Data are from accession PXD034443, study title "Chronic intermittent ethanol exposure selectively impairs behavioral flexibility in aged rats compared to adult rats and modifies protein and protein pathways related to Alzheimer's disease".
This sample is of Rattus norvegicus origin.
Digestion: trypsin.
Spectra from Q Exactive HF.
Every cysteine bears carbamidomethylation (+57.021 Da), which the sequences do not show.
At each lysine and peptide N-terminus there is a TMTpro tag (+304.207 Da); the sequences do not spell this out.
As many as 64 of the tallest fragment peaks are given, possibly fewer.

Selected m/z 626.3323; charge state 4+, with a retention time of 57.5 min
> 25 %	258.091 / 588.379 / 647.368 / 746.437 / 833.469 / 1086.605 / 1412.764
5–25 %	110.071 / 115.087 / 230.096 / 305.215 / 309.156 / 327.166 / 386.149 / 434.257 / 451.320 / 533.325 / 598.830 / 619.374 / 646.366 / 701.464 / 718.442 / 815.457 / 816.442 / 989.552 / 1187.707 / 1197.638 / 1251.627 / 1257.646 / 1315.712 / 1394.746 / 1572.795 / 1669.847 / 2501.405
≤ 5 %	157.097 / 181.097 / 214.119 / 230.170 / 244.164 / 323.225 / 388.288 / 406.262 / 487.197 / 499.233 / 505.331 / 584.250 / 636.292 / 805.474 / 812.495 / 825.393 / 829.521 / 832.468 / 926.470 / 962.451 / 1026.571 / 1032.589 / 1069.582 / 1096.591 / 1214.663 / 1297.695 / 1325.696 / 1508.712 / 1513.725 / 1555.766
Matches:
1) EVNVSPCPTQPCQLHK - 99%
Modifications: only the fixed ones; Chemical formula: C95[13C]14H178N26[15N]4O32S2; Monoisotopic mass: 2501.3016 Da; Matched intensity: 85%; Order not fixed by the main ion series: none
Peak annotations: y1 +K 451.320; y2 +H 588.379; y3 +L 701.464; y4 +Q 829.521; y5 +C 989.552; y6 +P 1086.605; y7 +Q 1214.663; y8 +T 1315.712; y9 +P 1412.764; y10 +C 1572.795; y11 +P 1669.847; b1 +E 434.257; b2 +V 533.325; b3 +N 647.368; b4 +V 746.437; b5 +S 833.469; y4-17 812.495; y6-17 1069.582; y7-17 1197.638; y8-18 1297.695; y9-18 1394.746; y10-17 1555.766; b5-18 815.457; b5-17 816.442; a1 406.262; a2 505.331; a3 619.374; a4 718.442; a5 805.474; internal-VN 214.119; internal-PC-28 230.096; internal-PC 258.091; internal-PTQ-18 309.156; internal-PTQ 327.166; internal-QPC 386.149; internal-CPTQ 487.197; internal-PCQL 499.233; internal-PCPTQ 584.250; internal-PCQLH 636.292; Imm-H 110.071; intact tag 305.215